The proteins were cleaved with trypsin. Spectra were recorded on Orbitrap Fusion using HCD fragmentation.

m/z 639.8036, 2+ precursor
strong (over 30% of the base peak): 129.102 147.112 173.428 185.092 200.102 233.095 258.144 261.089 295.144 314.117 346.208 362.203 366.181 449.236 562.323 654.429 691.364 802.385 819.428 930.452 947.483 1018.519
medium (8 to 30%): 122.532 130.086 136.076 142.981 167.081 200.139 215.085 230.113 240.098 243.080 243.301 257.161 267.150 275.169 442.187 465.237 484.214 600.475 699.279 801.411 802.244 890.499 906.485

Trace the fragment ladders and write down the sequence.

The neutral mass is 1277.593 Da for the 2+ precursor at m/z 639.8036.

Take water plus a proton (19.018) as the start and read the y series from the C-terminus:
y1 147.112: +128.094 = K
y2 275.169: +128.057 = Q
y3 362.203: +87.034 = S
y4 449.236: +87.033 = S
y5 562.323: +113.087 = L/I
y6 691.364: +129.041 = E
y7 819.428: +128.064 = Q
y8 947.483: +128.055 = Q
y9 1018.519: +71.036 = A
MH+ exceeds the last y ion by 260.08, corresponding to possibly E + M

Sequence with mass gaps: <260.08>AQQELSSQK. Mass does not tell L from I, so L stands for either.

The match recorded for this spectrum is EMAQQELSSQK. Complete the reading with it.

260.08 = EM (calculated 260.083)
Peptide mass: 1277.592 Da (calculated).

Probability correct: 99%
Fragment ions: 129.102 (y1-H2O), 130.086 (y1-NH3), 147.112 (y1), 200.102 (internal-AQ), 233.095 (a2), 243.080 (b2-H2O), 257.161 (y2-H2O), 258.144 (y2-NH3), 261.089 (b2), 275.169 (y2), 314.117 (b3-H2O), 362.203 (y3), 449.236 (y4), 465.237 (y8-H2O^2+), 562.323 (y5), 691.364 (y6), 699.279 (b6-H2O), 801.411 (y7-H2O), 802.385 (y7-NH3), 819.428 (y7), 930.452 (y8-NH3), 947.483 (y8), 1018.519 (y9)